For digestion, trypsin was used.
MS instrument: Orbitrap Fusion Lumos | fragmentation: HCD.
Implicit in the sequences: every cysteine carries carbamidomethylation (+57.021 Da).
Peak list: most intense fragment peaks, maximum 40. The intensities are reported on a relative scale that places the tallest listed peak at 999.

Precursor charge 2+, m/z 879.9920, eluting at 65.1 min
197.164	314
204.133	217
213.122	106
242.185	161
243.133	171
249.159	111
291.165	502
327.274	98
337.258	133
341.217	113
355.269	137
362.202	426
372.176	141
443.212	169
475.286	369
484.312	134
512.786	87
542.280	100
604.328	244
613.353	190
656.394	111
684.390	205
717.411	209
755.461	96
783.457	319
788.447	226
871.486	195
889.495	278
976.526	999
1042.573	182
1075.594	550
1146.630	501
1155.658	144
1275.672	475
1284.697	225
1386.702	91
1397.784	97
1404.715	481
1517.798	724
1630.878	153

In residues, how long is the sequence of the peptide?
17 residues long.

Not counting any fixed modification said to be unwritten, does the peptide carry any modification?
Negative.

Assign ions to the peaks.
y2 +GK (204.133); y3 +S (291.165); y4 +A (362.202); y5 +L (475.286); y6 +E (604.328); y7 +L (717.411); y8 +A (788.447); y9 +T (889.495); y10 +S (976.526); y11 +V (1075.594); y12 +A (1146.630); y13 +E (1275.672); y14 +E (1404.715); y15 +L (1517.798); y16 +I (1630.878); b2 +KI (242.185); b3 +L (355.269); b4 +E (484.312); b5 +E (613.353); b6 +A (684.390); b7 +V (783.457); b10 +STA (1042.573); b11 +L (1155.658); b12 +E (1284.697); b13 +L (1397.784); y14-H2O (1386.702); b3-H2O (337.258); b10-H2O(2+) (512.786); a3 (327.274); a6 (656.394); a7 (755.461); parent-NH3(2+) (871.486); int. LE (243.133); int. LEE (372.176); int. LEEA (443.212)

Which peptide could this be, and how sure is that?
KILEEAVSTALELASGK
P(correct): 0.99

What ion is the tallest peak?
What appears at m/z 976.526 is y10, namely the last 10 residues (STALELASGK), charge 1+.